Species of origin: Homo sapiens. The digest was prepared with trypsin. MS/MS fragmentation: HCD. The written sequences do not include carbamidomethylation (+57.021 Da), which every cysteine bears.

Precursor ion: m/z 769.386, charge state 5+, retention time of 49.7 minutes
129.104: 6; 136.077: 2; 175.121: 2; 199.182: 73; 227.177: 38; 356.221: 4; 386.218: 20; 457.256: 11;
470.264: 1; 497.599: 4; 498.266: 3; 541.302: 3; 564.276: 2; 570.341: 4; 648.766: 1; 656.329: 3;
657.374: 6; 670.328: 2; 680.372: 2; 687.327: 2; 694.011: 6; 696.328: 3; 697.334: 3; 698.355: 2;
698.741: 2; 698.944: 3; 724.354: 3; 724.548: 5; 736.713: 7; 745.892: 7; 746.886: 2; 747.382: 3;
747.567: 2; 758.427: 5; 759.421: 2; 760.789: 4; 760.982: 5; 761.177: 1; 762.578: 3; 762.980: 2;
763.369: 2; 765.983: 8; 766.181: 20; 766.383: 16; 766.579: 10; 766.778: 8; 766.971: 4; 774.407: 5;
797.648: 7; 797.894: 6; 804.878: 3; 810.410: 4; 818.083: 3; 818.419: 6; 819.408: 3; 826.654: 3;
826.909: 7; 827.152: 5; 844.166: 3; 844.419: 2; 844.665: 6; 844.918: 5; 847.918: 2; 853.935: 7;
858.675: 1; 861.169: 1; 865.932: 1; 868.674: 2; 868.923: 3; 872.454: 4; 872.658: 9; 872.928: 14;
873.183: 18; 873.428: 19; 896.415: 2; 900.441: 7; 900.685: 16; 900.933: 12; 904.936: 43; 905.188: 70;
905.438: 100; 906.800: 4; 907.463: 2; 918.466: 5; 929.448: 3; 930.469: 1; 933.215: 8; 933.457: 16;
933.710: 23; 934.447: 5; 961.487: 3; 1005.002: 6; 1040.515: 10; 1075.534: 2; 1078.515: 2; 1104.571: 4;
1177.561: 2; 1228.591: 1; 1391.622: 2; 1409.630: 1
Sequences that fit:
  LLENADDREATYMLKASSQSEMKRWMTSLAPNR: confident
PTMs: none | Backbone bonds with an ion: 24 of 32 | Residues whose order the peaks leave open: D7-A10, A16-S17, K23-R24, W25-M26, P31-N32
Peak annotations:
m/z 136.077: Imm-Y
m/z 175.121: y1
m/z 199.182: a2
m/z 227.177: b2
m/z 356.221: b3
m/z 386.218: y3
m/z 457.256: y4
m/z 470.264: b4
m/z 497.599: y12+++
m/z 541.302: b5
m/z 564.276: b10++
m/z 570.341: y5
m/z 656.329: b6
m/z 657.374: y6
m/z 670.328: b18+++
m/z 680.372: y11++
m/z 687.327: b12-H2O++
m/z 694.011: y18+++
m/z 696.328: b12++
m/z 736.713: y19+++
m/z 745.892: y12++
m/z 758.427: y7
m/z 765.983: parent-NH3^5
m/z 766.181: parent-NH3^5 13C
m/z 766.383: parent-NH3^5 13C2
m/z 766.579: parent-NH3^5 13C3
m/z 774.407: y20+++
m/z 810.410: y13++
m/z 818.083: y21+++
m/z 818.419: y21+++ 13C
m/z 844.918: y14-H2O++
m/z 853.935: y14++
m/z 872.454: y22+++
m/z 873.428: b15-H2O++
m/z 961.487: b17++
m/z 1005.002: b18++
m/z 1040.515: y18++
m/z 1075.534: y9
m/z 1104.571: y19++
m/z 1228.591: b11